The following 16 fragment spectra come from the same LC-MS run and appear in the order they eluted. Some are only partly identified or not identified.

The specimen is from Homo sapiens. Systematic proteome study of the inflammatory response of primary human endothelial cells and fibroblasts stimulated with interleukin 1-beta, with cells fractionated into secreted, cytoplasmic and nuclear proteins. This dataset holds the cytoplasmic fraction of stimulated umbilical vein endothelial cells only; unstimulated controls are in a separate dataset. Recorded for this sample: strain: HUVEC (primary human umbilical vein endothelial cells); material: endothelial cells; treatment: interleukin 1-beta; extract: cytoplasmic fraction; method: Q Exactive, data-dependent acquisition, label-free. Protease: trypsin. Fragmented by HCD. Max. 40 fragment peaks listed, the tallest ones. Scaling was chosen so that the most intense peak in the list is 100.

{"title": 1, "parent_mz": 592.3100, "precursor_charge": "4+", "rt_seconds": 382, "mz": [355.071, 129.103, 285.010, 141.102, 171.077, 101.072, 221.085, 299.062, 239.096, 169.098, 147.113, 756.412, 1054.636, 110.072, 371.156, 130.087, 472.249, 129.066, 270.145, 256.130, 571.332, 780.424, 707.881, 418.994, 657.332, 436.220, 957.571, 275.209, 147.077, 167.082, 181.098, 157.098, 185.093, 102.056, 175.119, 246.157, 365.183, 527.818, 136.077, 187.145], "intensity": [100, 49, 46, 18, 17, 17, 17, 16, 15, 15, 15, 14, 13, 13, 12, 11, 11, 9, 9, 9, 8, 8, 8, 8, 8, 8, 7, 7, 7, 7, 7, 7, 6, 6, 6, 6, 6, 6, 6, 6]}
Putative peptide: SSQPSPTAVPASDSPPTKQEVKK 0.90
Protein match: MAP7 domain-containing protein 1 (MAP7D1, Q3KQU3); Stretches of unproven order: S1-V9, A11-D13, P16-V21
What each peak is: 147.113 = y1 | 275.209 = y2 | 957.571 = y8 | 1054.636 = y9 | 527.818 = y9^2+ | 571.332 = y10^2+ | 707.881 = y13^2+ | 472.249 = y13^3+ | 756.412 = y14^2+ | 129.103 = y1-H2O | 130.087 = y1-NH3 | 147.077 = a2 | 101.072 = imm Q | 102.056 = imm E

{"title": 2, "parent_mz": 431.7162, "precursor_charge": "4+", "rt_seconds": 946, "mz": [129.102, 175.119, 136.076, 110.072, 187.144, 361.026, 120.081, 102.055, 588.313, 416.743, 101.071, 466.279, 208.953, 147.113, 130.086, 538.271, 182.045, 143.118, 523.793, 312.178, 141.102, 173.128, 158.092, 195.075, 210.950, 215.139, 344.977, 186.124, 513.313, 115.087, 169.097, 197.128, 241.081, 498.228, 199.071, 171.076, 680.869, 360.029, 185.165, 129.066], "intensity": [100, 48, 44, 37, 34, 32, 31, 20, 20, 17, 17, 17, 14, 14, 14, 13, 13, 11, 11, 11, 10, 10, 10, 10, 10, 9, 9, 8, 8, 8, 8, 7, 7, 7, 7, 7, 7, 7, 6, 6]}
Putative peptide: DM[Oxidation]TGKEDVYRGPAIR 0.99
Protein match: Coatomer subunit gamma-2 (COPG2, Q9UBF2); Stretches of unproven order: D1-T3, G4-K5, Y9-R10, G11-I14
What each peak is: 175.119 = y1 | 513.313 = y5 | 416.743 = y7^2+ | 466.279 = y8^2+ | 523.793 = y9^2+ | 588.313 = y10^2+ | 680.869 = y12^2+ | 158.092 = y1-NH3 | 199.071 = b2-CH4SO | 102.055 = imm E | 136.076 = imm Y

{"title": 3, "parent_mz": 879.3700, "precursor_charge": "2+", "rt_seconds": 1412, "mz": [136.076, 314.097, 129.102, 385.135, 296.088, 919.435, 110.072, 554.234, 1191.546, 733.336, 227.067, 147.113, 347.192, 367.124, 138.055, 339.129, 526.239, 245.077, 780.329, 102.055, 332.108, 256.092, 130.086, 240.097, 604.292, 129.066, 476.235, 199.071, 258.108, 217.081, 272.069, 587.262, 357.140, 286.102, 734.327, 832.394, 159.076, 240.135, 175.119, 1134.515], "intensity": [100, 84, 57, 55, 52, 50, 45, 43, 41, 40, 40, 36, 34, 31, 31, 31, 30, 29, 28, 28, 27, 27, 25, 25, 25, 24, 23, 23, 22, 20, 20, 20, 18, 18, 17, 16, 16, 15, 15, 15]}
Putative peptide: EDSAYGSQSVEQEAEK at M+1 0.90
Protein match: Nuclear factor NF-kappa-B p100 subunit (NFKB2, Q00653); Stretches of unproven order: E1-D2, A4-Y5, S7-Q8, S9-V10, A14-E15
What each peak is: 147.113 = y1 | 347.192 = y3 | 476.235 = y4 | 604.292 = y5 | 733.336 = y6 | 919.435 = y8 | 1134.515 = y10 | 1191.546 = y11 | 245.077 = b2 | 332.108 = b3 | 129.102 = y1-H2O | 130.086 = y1-NH3 | 587.262 = y5-NH3 | 227.067 = b2-H2O | 314.097 = b3-H2O | 385.135 = b4-H2O | 102.055 = a1 | 217.081 = a2 | 159.076 = int. SA | 240.097 = int. EQ-H2O | 258.108 = int. EQ | 136.076 = imm Y

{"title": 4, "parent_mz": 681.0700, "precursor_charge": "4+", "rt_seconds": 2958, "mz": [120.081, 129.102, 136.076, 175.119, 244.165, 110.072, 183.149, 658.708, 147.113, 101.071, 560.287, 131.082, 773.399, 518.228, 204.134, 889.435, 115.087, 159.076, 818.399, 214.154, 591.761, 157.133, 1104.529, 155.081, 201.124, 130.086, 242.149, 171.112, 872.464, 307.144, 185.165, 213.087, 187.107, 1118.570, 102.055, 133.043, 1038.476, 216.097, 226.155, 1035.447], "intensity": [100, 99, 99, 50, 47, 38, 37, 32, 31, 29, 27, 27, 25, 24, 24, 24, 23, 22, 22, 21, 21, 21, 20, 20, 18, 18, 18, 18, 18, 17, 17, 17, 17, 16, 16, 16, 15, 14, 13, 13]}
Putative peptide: TGPIQDHTGDGNFIYSQADENQKGK at M+1 0.90
Protein match: Neuropilin-1 (NRP1, O14786); Stretches of unproven order: T1-G2, P3-Y15, S16-Q17, D19-K23
What each peak is: 147.113 = y1 | 204.134 = y2 | 818.399 = y7 | 889.435 = y8 | 1104.529 = y10 | 159.076 = b2 | 129.102 = y1-H2O | 130.086 = y1-NH3 | 187.107 = y2-NH3 | 131.082 = a2 | 101.071 = imm Q | 102.055 = imm E | 110.072 = imm H | 120.081 = imm F | 136.076 = imm Y

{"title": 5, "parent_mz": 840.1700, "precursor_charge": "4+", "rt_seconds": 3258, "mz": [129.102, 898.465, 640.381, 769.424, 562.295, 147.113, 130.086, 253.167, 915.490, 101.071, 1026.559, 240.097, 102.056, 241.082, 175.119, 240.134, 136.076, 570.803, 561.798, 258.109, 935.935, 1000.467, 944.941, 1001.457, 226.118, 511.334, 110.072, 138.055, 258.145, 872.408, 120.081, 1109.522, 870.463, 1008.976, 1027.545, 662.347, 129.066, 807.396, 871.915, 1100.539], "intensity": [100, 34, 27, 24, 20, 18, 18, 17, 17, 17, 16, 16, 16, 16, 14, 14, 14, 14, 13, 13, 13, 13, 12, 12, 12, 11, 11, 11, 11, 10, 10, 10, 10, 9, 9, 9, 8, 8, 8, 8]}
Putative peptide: IRQLEEEKNSLQEQQEEEEEARKNLEK at M+1 0.85 / something unlisted 0.15
Protein match: Myosin-10 (MYH10, P35580); Stretches of unproven order: I1-L4, S10-L11, E13-E26
What each peak is: 147.113 = y1 | 944.941 = y15^2+ | 1008.976 = y16^2+ | 511.334 = b4 | 640.381 = b5 | 769.424 = b6 | 898.465 = b7 | 1026.559 = b8 | 570.803 = b9^2+ | 129.102 = y1-H2O | 130.086 = y1-NH3 | 258.145 = y2-H2O | 807.396 = y13-H2O^2+ | 871.915 = y14-NH3^2+ | 935.935 = y15-H2O^2+ | 1000.467 = y16-NH3^2+ | 253.167 = b2-NH3 | 561.798 = b9-H2O^2+ | 562.295 = b9-NH3^2+ | 662.347 = b11-NH3^2+ | 870.463 = a7 | 240.097 = int. QE-H2O | 258.109 = int. QE | 101.071 = imm Q | 102.056 = imm E

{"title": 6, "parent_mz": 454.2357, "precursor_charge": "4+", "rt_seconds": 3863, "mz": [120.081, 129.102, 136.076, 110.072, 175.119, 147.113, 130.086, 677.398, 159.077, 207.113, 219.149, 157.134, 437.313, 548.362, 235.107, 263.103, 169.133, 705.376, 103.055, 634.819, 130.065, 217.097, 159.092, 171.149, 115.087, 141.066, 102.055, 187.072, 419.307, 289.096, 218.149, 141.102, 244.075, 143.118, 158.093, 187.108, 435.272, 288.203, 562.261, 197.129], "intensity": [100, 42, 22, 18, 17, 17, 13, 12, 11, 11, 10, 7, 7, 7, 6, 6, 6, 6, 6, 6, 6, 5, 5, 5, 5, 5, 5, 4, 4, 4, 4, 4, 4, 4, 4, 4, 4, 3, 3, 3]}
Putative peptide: [Carbamyl]-VFDAIMNFKKEETAK 0.60 / something unlisted 0.40
What each peak is: 147.113 = y1 | 218.149 = y2 | 705.376 = y6 | 129.102 = y1-H2O | 130.086 = y1-NH3 | 115.087 = a1 | 102.055 = imm E | 120.081 = imm F

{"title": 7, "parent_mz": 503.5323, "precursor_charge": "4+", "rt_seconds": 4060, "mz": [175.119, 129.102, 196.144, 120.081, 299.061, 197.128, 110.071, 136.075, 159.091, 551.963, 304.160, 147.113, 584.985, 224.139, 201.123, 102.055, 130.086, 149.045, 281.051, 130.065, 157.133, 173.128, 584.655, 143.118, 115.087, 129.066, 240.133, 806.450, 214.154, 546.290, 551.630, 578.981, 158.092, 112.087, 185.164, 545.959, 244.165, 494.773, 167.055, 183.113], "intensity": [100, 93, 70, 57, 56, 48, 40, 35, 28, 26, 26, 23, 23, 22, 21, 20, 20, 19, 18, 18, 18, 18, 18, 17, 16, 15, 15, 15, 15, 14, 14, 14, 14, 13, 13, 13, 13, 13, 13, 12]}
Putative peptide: QLVALLRDEDRLREER 0.60 / something unlisted 0.40
What each peak is: 175.119 = y1 | 304.160 = y2 | 158.092 = y1-NH3 | 224.139 = b2-H2O | 214.154 = a2 | 102.055 = imm E | 112.087 = imm R-NH3

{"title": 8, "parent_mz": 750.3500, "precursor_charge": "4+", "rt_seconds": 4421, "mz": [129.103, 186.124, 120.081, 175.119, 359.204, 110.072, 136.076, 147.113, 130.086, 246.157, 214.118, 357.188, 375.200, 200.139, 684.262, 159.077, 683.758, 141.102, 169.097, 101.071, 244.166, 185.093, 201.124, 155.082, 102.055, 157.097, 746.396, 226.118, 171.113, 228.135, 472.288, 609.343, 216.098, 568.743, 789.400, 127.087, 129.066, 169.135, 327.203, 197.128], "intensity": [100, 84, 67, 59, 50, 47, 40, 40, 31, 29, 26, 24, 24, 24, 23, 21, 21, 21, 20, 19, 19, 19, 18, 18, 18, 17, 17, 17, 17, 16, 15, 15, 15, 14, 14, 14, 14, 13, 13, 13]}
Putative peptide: NVLDSSSDFPSSGEGATFTQSHHHLPSR at M+1 0.90
Protein match: Calmodulin-regulated spectrin-associated protein 2 (CAMSAP2, Q08AD1); Stretches of unproven order: N1-V2, D4-H22, P26-S27
What each peak is: 175.119 = y1 | 359.204 = y3 | 472.288 = y4 | 609.343 = y5 | 746.396 = y6 | 214.118 = b2 | 327.203 = b3 | 228.135 = y4-NH3^2+ | 186.124 = a2 | 101.071 = imm Q | 102.055 = imm E | 110.072 = imm H | 120.081 = imm F

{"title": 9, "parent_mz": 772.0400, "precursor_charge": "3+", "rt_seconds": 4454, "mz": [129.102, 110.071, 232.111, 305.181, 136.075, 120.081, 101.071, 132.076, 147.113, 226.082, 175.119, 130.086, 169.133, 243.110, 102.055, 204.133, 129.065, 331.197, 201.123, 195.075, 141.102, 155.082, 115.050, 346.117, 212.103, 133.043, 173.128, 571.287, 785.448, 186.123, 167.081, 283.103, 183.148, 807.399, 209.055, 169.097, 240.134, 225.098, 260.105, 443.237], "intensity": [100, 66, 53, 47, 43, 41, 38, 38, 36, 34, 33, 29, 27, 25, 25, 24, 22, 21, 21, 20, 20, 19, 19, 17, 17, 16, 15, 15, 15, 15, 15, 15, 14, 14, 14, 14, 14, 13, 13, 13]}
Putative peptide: NQGC[Carbamidomethyl]QLPGSSHSFQGPNLVTGK at M+1 0.50 / NQGC[Carbamidomethyl]QLPGSSHSFQ[Deamidated]GPNLVTGK 0.10 / something unlisted 0.40
What each peak is (first sequence): 147.113 = y1 | 204.133 = y2 | 305.181 = y3 | 785.448 = y8 | 243.110 = b2 | 129.102 = y1-H2O | 130.086 = y1-NH3 | 186.123 = y2-H2O | 225.098 = b2-H2O | 226.082 = b2-NH3 | 283.103 = b3-NH3 | 346.117 = int. QGC[Carbamidomethyl] | 101.071 = imm Q | 110.071 = imm H | 120.081 = imm F | 133.043 = imm C(cam)

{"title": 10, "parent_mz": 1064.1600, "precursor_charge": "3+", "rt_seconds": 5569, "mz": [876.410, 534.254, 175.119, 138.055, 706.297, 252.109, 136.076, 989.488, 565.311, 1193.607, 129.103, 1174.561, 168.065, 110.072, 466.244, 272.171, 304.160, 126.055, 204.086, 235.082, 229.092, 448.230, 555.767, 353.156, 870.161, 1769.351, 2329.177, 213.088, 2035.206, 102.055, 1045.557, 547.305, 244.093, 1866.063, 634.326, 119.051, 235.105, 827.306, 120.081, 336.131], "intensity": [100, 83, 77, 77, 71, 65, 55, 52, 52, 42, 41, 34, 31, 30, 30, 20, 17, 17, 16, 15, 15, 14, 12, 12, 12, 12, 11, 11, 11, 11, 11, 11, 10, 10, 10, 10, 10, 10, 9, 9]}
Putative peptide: NHTLVSTEGGNVYATGGNNEGQLGLGDTEER at M+1 0.60 / NHTLVSTEGGNVYATGGN[Deamidated]NEGQLGLGDTEER 0.15 / NHTLVSTEGGNVYATGGNN[Deamidated]EGQLGLGDTEER 0.10 / something unlisted 0.15
Protein match: X-linked retinitis pigmentosa GTPase regulator (RPGR, Q92834)
What each peak is (first sequence): 175.119 = y1 | 304.160 = y2 | 534.254 = y4 | 706.297 = y6 | 876.410 = y8 | 989.488 = y9 | 1174.561 = y11 | 252.109 = b2 | 353.156 = b3 | 466.244 = b4 | 565.311 = b5 | 555.767 = b11^2+ | 235.082 = b2-NH3 | 336.131 = b3-NH3 | 448.230 = b4-H2O | 547.305 = b5-H2O | 634.326 = b6-H2O | 229.092 = int. NN | 244.093 = int. NE | 102.055 = imm E | 110.072 = imm H | 136.076 = imm Y

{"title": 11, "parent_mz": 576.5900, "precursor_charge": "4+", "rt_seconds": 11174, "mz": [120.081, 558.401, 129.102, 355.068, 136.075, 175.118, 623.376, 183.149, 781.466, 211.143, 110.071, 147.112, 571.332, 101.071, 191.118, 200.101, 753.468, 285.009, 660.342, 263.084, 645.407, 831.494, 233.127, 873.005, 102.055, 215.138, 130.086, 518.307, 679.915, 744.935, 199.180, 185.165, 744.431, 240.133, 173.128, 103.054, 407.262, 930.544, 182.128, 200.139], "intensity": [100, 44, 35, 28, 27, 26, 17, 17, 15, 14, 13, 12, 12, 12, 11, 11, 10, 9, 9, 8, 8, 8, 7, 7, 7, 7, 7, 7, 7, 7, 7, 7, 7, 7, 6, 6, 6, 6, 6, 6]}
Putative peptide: FAQVLEKELPLYARPIFLR 0.90
Protein match: Long-chain fatty acid transport protein 4 (SLC27A4, Q6P1M0); Stretches of unproven order: F1-L5, E6-K7, P10-L11, Y12-R14, P15-L18
What each peak is: 175.118 = y1 | 645.407 = y5 | 518.307 = y8^2+ | 623.376 = y10^2+ | 679.915 = y11^2+ | 744.431 = y12^2+ | 873.005 = y14^2+ | 191.118 = a2 | 101.071 = imm Q | 102.055 = imm E | 120.081 = imm F | 136.075 = imm Y | 744.935 = y12^2+ isotope

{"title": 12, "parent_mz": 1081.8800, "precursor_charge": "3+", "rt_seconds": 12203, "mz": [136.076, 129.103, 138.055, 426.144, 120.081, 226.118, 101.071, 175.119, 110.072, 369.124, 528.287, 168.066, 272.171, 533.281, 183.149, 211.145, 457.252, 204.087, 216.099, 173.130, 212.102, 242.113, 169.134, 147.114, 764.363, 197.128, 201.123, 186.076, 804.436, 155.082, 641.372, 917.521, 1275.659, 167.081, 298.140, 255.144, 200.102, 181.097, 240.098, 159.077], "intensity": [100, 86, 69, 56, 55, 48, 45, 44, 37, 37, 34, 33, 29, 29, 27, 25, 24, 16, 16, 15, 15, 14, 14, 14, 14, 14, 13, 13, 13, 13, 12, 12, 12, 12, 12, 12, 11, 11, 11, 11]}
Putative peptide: KNEPLASYLGYTVN[Deamidated]SATASSGDVLYIAGQPR 0.55 / KNEPLASYLGYTVNSATASSGDVLYIAGQPR at M+1 0.20 / KN[Deamidated]EPLASYLGYTVNSATASSGDVLYIAGQPR 0.10
Protein match: Integrin alpha-1 (ITGA1, P56199)
What each peak is (first sequence): 175.119 = y1 | 272.171 = y2 | 457.252 = y4 | 528.287 = y5 | 641.372 = y6 | 804.436 = y7 | 917.521 = y8 | 1275.659 = y12 | 255.144 = y2-NH3 | 226.118 = b2-NH3 | 101.071 = imm Q | 136.076 = imm Y

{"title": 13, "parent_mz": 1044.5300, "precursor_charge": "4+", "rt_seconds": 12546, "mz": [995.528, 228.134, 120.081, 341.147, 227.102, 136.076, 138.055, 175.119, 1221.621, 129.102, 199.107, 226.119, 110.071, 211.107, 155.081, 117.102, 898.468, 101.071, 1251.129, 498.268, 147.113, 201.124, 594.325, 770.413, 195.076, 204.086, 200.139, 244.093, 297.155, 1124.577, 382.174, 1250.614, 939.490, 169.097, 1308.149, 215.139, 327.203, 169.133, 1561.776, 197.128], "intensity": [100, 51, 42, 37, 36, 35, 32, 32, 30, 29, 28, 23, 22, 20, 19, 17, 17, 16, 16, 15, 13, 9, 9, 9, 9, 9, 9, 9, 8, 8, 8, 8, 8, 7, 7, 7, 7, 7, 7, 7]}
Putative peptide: VQVQVQDENEHAPAFARDPLALALPENPEPGAALYTFR at M+1 0.50 / VQVQVQDEN[Deamidated]EHAPAFARDPLALALPENPEPGAALYTFR 0.15 / VQVQ[Deamidated]VQDENEHAPAFARDPLALALPENPEPGAALYTFR 0.10 / VQVQVQ[Deamidated]DENEHAPAFARDPLALALPENPEPGAALYTFR 0.10
Protein match: Protocadherin-16 (DCHS1, Q96JQ0)
What each peak is (first sequence): 175.119 = y1 | 770.413 = y6 | 898.468 = y8 | 995.528 = y9 | 498.268 = y9^2+ | 1124.577 = y10 | 1221.621 = y11 | 1561.776 = y14 | 228.134 = b2 | 327.203 = b3 | 1250.614 = b23^2+ | 211.107 = b2-NH3 | 200.139 = a2 | 155.081 = int. PG | 169.097 = int. AP | 199.107 = int. PE-CO | 226.119 = int. PGA | 227.102 = int. PE | 244.093 = int. QD | 297.155 = int. PGAA | 341.147 = int. PEN | 101.071 = imm Q | 110.071 = imm H | 120.081 = imm F | 136.076 = imm Y

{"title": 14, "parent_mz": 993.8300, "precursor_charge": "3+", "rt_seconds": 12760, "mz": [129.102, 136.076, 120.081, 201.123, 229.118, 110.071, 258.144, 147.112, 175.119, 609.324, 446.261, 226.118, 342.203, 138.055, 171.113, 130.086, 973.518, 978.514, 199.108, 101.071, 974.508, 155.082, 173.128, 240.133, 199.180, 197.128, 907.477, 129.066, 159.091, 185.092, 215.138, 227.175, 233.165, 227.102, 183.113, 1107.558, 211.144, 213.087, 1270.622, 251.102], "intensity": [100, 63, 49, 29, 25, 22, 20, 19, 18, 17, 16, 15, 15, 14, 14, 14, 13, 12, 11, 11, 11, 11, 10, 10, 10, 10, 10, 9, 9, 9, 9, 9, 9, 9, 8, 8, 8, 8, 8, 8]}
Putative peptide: LDIFKDFQEETVKDYEAGQLYGLEK at M+1 0.90
Protein match: La-related protein 1 (LARP1, Q6PKG0); Stretches of unproven order: L1-D2, F4-D14, G18-L20, G22-E24
What each peak is: 147.112 = y1 | 446.261 = y4 | 609.324 = y5 | 907.477 = y8 | 978.514 = y9 | 1107.558 = y10 | 1270.622 = y11 | 229.118 = b2 | 342.203 = b3 | 129.102 = y1-H2O | 130.086 = y1-NH3 | 258.144 = y2-H2O | 201.123 = a2 | 129.066 = int. AG | 171.113 = int. GL | 101.071 = imm Q | 120.081 = imm F | 136.076 = imm Y

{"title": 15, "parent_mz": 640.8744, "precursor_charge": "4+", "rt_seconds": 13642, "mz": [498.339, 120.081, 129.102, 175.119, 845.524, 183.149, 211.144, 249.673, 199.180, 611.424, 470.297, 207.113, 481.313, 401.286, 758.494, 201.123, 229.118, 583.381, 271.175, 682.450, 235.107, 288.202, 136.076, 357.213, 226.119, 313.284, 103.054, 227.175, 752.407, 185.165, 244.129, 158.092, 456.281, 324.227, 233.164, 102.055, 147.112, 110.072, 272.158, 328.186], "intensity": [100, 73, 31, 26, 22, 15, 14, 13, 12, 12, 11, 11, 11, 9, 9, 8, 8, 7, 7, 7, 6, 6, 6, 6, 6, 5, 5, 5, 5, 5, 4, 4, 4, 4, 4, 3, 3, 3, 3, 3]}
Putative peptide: LLKDIVTESNKFDLVSFIPLLR 0.99
Protein match: Protein VAC14 homolog (VAC14, Q08AM6); Stretches of unproven order: K3-D4, T7-D13, L14-V15
What each peak is: 175.119 = y1 | 288.202 = y2 | 401.286 = y3 | 498.339 = y4 | 249.673 = y4^2+ | 611.424 = y5 | 758.494 = y6 | 845.524 = y7 | 227.175 = b2 | 470.297 = b4 | 583.381 = b5 | 682.450 = b6 | 752.407 = b13^2+ | 158.092 = y1-NH3 | 271.175 = y2-NH3 | 481.313 = y4-NH3 | 199.180 = a2 | 183.149 = int. IP-CO | 201.123 = int. VT | 207.113 = int. SF-CO | 211.144 = int. IP | 229.118 = int. DI | 235.107 = int. SF | 244.129 = int. KD | 324.227 = int. IPL | 328.186 = int. DIV | 357.213 = int. LKD | 456.281 = int. KDIV | 102.055 = imm E | 120.081 = imm F

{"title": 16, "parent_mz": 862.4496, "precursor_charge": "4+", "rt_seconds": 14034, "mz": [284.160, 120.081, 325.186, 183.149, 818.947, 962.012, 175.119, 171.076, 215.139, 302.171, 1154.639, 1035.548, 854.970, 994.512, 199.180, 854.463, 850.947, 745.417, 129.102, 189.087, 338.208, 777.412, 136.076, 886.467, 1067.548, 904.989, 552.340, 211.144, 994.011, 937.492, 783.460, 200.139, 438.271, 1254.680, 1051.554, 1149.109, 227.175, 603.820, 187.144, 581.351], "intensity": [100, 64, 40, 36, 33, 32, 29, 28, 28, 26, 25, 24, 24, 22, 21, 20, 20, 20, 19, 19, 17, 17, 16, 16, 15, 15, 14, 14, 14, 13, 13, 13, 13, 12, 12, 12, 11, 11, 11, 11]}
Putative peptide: STLITDGSTPINLFNTAFGLLGM[Oxidation]GPEGQPLGRR 0.90
Protein match: Major vault protein (MVP, Q14764); Stretches of unproven order: S1-T2, I4-L13, N15-T16, G19-E26, G27-R32
What each peak is: 175.119 = y1 | 783.460 = y7 | 777.412 = y15^2+ | 850.947 = y16^2+ | 886.467 = y17^2+ | 994.011 = y19^2+ | 1067.548 = y20^2+ | 189.087 = b2 | 302.171 = b3 | 581.351 = y5-NH3 | 745.417 = y15-CH4SO^2+ | 818.947 = y16-CH4SO^2+ | 854.463 = y17-CH4SO^2+ | 962.012 = y19-CH4SO^2+ | 1035.548 = y20-CH4SO^2+ | 171.076 = b2-H2O | 284.160 = b3-H2O | 183.149 = int. PI-CO | 187.144 = int. TL-CO | 199.180 = int. LI-CO | 211.144 = int. PI | 215.139 = int. TL | 227.175 = int. LI | 325.186 = int. PIN | 438.271 = int. PINL | 120.081 = imm F | 854.970 = y17-CH4SO^2+ isotope | 994.512 = y19^2+ isotope